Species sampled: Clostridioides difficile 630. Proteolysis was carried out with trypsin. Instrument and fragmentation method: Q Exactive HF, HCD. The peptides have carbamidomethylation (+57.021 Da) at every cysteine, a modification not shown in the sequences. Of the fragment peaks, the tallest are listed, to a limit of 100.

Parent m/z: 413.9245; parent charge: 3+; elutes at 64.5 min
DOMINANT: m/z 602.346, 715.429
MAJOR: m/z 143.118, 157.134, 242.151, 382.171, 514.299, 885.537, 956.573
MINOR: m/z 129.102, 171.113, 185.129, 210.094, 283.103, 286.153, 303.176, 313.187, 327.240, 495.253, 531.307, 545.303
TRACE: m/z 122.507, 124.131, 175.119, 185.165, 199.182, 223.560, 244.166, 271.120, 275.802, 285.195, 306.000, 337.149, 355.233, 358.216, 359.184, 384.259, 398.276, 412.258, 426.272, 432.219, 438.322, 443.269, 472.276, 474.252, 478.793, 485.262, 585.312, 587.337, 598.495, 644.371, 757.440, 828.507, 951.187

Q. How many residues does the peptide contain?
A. 12 residues.

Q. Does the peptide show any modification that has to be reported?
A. None to report.

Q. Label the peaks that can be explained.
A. 244.17: y2 +PK | 531.31: y4 +MR | 602.35: y5 +A | 715.43: y6 +I | 358.22: y6^2 | 828.51: y7 +I | 885.54: y8 +G | 443.27: y8^2 | 956.57: y9 +A | 478.79: y9^2 | 171.11: b2 +VA | 355.23: b4 +IA | 412.26: b5 +G | 129.10: y1-H2O | 585.31: y5-NH3 | 143.12: a2 | 327.24: a4 | 384.26: a5 | 157.13: int(AI-CO) | 185.13: int(AI) | 242.15: int(IAG) | 313.19: int(AIAG) | 359.18: int(AMR)

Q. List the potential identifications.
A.
- VAIAGIIAMRPK | 0.99